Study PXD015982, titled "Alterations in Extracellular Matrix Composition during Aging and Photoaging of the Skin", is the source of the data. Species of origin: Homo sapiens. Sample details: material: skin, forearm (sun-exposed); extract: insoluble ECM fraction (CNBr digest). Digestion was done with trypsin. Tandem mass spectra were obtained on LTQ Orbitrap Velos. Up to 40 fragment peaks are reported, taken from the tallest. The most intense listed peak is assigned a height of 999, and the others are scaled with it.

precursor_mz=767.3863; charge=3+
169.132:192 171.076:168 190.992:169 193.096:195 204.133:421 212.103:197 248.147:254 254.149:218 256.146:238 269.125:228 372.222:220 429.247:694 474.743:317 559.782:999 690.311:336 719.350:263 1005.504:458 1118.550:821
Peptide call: GYPGNIGPVGAAGAP(+15.99)GP(+15.99)HGP(+15.99)VGPAGK
Conf.: 35%
Fragment annotation: 171.076 int. P(+15.99)G | 193.096 a(2) | 204.133 y(2) | 254.149 int. GPV | 256.146 y(6)-NH3++ | 269.125 int. PGN | 372.222 y(4) | 429.247 y(5) | 474.743 y(10)++ | 559.782 y(12)++ | 1005.504 y(11) | 1118.550 y(12)